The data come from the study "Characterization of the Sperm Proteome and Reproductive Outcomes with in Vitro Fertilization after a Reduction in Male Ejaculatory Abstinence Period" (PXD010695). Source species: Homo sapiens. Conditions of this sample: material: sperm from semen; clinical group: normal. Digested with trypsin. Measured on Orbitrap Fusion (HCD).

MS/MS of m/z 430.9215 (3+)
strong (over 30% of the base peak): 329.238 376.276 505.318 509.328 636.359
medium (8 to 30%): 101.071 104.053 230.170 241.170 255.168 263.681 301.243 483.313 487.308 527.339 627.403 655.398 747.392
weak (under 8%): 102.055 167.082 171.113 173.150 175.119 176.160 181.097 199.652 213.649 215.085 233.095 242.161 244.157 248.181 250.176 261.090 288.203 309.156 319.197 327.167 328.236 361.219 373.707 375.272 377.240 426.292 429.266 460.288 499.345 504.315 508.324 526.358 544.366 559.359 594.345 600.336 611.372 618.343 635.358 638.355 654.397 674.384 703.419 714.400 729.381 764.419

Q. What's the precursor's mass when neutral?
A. Mass (neutral) 1289.743 Da, computed as (m/z − 1.00728) × 3.

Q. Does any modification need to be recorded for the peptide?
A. Yes, the peptide carries a TMT 6/10/11-plex tag on the N-terminus and a TMT 6/10/11-plex tag on K7.

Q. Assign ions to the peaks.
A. [(376.276, "y_1 +K(+229.16)"), (505.318, "y_2 +E"), (636.359, "y_3 +M"), (764.419, "y_4 +Q"), (329.238, "b_1 +(+229.16)-V"), (426.292, "b_2 +P"), (527.339, "b_3 +T"), (655.398, "b_4 +Q"), (487.308, "y_2-H2O"), (244.157, "y_2-H2O(2+)"), (618.343, "y_3-H2O"), (747.392, "y_4-NH3"), (373.707, "y_4-H2O(2+)"), (509.328, "b_3-H2O"), (301.243, "a_1"), (499.345, "a_3"), (627.403, "a_4"), (233.095, "internal ME-CO"), (261.090, "internal ME"), (309.156, "internal PTQ-H2O"), (327.167, "internal PTQ"), (101.071, "immonium Q"), (102.055, "immonium E"), (104.053, "immonium M"), (230.170, "cleaved tag")]

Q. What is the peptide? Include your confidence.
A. (+229.16)-VPTQMEK(+229.16)
Confidence: very strong
Close rivals: none

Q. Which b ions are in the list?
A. b1, b2, b3 and b4.

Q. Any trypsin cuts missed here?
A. No.